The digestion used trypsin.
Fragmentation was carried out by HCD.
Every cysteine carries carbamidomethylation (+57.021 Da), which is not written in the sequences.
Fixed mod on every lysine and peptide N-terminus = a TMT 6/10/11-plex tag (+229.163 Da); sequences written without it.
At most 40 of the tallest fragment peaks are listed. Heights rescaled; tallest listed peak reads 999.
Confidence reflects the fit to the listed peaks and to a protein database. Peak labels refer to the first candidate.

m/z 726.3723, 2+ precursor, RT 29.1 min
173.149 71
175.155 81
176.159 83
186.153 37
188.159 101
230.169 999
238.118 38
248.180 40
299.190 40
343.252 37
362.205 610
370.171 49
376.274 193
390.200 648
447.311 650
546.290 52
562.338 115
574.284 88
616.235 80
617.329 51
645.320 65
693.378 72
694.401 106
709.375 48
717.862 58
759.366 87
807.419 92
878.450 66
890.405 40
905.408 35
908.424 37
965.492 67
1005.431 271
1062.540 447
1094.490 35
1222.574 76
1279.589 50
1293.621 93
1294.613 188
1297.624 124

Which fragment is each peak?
{"376.274": "y1 +K", "447.311": "y2 +A", "562.338": "y3 +D", "693.378": "y4 +M", "807.419": "y5 +N", "878.450": "y6 +A", "965.492": "y7 +S", "1062.540": "y8 +P", "390.200": "b1 +C", "574.284": "b3 +PS", "645.320": "b4 +A", "759.366": "b5 +N", "890.405": "b6 +M", "1005.431": "b7 +D", "362.205": "a1", "546.290": "a3", "617.329": "a4", "717.862": "p-NH3++", "370.171": "int(PSAN)", "616.235": "int(PSANMD)", "230.169": "tag ion"}

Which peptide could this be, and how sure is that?
#1 CPSANMDAK (99%)

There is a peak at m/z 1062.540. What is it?
m/z 1062.540 is labelled y8, which refers to the last 8 residues (PSANMDAK), charge 1+.